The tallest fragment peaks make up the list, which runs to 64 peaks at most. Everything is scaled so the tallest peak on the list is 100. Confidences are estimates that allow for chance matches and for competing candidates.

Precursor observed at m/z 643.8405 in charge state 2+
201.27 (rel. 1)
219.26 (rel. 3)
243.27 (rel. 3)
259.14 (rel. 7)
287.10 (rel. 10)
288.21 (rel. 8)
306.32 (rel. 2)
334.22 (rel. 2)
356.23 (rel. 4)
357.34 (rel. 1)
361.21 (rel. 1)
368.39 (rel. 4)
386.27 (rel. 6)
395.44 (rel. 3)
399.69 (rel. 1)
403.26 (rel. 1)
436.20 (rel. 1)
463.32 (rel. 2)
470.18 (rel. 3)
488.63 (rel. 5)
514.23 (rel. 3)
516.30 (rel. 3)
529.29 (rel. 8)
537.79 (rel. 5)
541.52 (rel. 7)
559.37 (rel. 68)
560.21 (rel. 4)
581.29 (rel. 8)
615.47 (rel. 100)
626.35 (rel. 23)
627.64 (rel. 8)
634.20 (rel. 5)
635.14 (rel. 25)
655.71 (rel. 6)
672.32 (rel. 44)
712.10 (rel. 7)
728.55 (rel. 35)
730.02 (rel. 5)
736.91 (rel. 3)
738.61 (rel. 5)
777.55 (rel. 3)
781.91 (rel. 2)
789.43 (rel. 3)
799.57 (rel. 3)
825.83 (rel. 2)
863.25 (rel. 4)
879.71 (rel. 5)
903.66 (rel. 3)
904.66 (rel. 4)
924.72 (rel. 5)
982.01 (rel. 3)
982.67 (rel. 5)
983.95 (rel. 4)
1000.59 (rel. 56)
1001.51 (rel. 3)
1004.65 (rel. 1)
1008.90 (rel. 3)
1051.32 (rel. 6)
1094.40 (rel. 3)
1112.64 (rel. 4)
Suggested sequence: (+26)-IFSNALPDDLR
Match confidence: probable
Modifications: an acetaldehyde adduct on the N-terminus
Calculated mass: 1285.6667 Da
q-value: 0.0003
Organism: Homo sapiens
Measured neutral mass: 1285.666 Da
Residues the ladder does not order: I1-F2, S3-N4, P7-D8, D9-L10
Fragment annotation:
403.26,y3
615.47,y5
728.55,y6
799.57,y7
1000.59,y9
287.10,b2
559.37,b5
672.32,b6
1112.64,b10
386.27,y3-NH3
356.23,b3-H2O
470.18,b4-H2O
259.14,a2
635.14,precursor-H2O^2
357.34,b3-H2O iso1
560.21,b5 iso1
1001.51,y9 iso1

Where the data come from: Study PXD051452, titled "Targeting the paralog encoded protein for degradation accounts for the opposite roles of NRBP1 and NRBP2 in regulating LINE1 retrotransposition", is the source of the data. Biological source: Homo sapiens. Sample conditions: strain: MCF-7; material: cells; extract: immunoprecipitate, in-gel trypsin digest. Proteins were cut into peptides with trypsin. The fragment scans are low resolution (about ±0.5 m/z).